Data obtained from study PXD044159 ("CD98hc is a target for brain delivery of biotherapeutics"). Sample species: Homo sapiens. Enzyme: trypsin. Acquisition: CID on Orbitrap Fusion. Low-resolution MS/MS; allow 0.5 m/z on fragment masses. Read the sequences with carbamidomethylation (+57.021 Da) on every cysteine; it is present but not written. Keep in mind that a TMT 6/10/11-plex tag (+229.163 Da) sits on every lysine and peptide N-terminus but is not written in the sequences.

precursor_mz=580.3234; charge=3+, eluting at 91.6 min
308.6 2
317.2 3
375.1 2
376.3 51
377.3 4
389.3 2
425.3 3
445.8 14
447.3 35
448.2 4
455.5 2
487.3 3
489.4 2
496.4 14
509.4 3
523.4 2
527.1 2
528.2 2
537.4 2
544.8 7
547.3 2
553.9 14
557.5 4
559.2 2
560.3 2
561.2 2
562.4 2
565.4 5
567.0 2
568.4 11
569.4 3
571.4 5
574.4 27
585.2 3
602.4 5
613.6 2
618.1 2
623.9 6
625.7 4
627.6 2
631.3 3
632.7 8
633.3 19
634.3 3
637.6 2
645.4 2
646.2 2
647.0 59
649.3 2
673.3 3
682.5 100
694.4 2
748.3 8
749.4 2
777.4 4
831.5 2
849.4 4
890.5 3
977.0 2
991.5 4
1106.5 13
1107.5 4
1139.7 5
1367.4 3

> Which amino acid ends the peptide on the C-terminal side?
Lysine (K).

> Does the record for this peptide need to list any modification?
No, there is none to report.

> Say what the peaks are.
376.3 = y1, 447.3 = y2, 633.3 = y3, 317.2 = y3^2+, 748.3 = y4, 849.4 = y5, 425.3 = y5^2+, 649.3 = b4, 777.4 = b5, 389.3 = b5^2+, 890.5 = b6, 445.8 = b6^2+, 991.5 = b7, 496.4 = b7^2+, 1106.5 = b8, 553.9 = b8^2+, 647.0 = b9^2+, 682.5 = b10^2+, 631.3 = b4-18, 673.3 = b10-18^2+, 574.4 = parent-18^3+, 377.3 = y1 iso1, 448.2 = y2 iso1, 634.3 = y3 iso1, 749.4 = y4 iso1, 1107.5 = b8 iso1

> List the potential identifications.
AYGQQLTDWAK
Posterior probability: 99%

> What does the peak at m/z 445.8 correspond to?
You are looking at b6^2+ at m/z 445.8, which corresponds to the first 6 residues (AYGQQL), charge 2+.